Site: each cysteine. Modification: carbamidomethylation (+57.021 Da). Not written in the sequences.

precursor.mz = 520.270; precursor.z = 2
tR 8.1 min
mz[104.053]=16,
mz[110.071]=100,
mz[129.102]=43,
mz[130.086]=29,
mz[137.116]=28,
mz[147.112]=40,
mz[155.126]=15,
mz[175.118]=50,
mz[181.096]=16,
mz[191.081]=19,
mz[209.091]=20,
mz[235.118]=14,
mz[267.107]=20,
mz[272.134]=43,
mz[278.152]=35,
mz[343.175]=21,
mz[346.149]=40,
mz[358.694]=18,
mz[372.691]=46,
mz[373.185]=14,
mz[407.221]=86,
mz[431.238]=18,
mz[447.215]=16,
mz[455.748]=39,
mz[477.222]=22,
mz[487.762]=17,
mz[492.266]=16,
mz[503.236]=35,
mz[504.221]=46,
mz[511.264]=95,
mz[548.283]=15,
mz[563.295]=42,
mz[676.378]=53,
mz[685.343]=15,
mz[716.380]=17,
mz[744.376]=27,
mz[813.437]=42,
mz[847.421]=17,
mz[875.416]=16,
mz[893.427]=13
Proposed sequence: EPHIREMK - 0.99
Modifications: none
Calculated mass: 1038.5280 Da
Intensity explained: 65%
Bond coverage: 6 of 7
Source protein: FACT complex subunit SPT16 (SUPT16H, Q9Y5B9)
Species: Homo sapiens
Fragment assignments: 110.071 immonium H, 511.264 p-H2O++, 407.221 y6++, 676.378 y5, 372.691 b6-H2O++, 129.102 y1-H2O, 813.437 y6, 563.295 y4, 147.112 y1, 346.149 b3-H2O, 455.748 y7++, 278.152 y2, 130.086 y1-NH3, 744.376 b6-H2O, 209.091 b2-H2O, 875.416 b7-H2O, 104.053 immonium M, 447.215 b7++, 373.185 b6-NH3++, 235.118 int(PH), 893.427 b7

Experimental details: In terms of species, the sample is from Homo sapiens. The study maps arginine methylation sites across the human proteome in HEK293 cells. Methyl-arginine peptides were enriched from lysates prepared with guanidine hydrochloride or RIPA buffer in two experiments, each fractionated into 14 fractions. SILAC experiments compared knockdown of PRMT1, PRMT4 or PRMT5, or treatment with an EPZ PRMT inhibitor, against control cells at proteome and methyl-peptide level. Digestion protease: trypsin. Fragmentation by HCD.